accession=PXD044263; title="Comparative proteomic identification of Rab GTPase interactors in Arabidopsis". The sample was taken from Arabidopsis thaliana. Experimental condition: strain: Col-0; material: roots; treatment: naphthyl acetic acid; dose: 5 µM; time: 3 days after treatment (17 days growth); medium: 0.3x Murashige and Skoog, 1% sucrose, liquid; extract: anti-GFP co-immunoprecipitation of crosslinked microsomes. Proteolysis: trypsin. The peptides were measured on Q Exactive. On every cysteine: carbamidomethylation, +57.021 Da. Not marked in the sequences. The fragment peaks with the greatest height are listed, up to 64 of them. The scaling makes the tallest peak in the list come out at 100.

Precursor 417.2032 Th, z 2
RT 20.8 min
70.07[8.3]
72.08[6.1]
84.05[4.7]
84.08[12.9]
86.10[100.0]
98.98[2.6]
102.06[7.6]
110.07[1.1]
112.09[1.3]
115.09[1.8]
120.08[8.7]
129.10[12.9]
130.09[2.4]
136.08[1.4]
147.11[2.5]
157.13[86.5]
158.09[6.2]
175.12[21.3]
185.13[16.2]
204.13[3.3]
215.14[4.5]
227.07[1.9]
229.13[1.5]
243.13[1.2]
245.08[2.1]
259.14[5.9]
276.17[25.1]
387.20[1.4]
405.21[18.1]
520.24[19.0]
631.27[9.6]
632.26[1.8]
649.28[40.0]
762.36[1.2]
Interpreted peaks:
  175.12 y1 +R
  276.17 y2 +T
  405.21 y3 +E
  520.24 y4 +D
  649.28 y5 +E
  762.36 y6 +L
  185.13 b2 +AL
  158.09 y1-NH3
  259.14 y2-NH3
  387.20 y3-H2O
  631.27 y5-H2O
  632.26 y5-NH3
  157.13 a2
  215.14 internal LE-CO
  227.07 internal ED-H2O
  243.13 internal LE
  245.08 internal ED
  84.05 immonium E-H2O
  86.10 immonium L/I
  102.06 immonium E
  112.09 immonium R-NH3
Putative IDs:
* ALEDETR (99%)
Chemical formula: C33H56N10O15
Monoisotopic mass: 832.3927 Da
Share of listed intensity explained: 85%
Bonds covered: 6 of 6
Observed mass: 832.392 Da